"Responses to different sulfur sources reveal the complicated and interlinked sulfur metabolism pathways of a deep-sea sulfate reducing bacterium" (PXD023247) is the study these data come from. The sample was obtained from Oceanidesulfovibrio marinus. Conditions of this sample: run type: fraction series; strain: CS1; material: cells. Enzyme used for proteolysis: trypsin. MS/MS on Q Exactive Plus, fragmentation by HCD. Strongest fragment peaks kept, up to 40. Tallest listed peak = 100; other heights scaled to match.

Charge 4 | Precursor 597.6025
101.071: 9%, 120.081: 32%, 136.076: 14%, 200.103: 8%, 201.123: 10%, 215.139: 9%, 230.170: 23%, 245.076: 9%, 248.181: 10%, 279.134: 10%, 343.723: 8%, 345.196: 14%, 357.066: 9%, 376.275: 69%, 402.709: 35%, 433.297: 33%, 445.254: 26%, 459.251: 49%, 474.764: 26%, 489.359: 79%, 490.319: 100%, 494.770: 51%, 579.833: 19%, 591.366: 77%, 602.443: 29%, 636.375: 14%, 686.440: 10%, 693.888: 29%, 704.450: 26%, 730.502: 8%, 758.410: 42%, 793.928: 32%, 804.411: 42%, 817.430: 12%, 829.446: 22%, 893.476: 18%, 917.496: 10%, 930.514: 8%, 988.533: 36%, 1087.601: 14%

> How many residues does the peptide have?
It has 15 residues.

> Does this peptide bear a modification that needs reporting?
Yes, the peptide is modified: a TMT 6/10/11-plex tag on the N-terminus, a TMT 6/10/11-plex tag on K4 and a TMT 6/10/11-plex tag on K15.

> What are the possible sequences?
[TMT6plex]-DDMK[TMT6plex]PILDEAAQIIK[TMT6plex]
Match confidence: confident

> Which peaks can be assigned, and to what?
376.28 y1 | 489.36 y2 | 602.44 y3 | 730.50 y4 | 345.20 b1 | 474.76 b4++ | 579.83 b6++ | 636.38 b7++ | 693.89 b8++ | 758.41 b9++ | 793.93 b10++ | 829.45 b11++ | 893.48 b12++ | 930.51 b4-H2O | 101.07 Q immonium | 230.17 intact tag
Probable second peptide in the scan: [TMT6plex]-AM[Oxidation]LQDIAVLTGGK[TMT6plex], 3+, precursor 597.69. Ions: 433.30 y2 | 490.32 y3 | 591.37 y4 | 704.45 y5 | 804.41 b5 | 917.50 b6 | 988.53 b7 | 1087.60 b8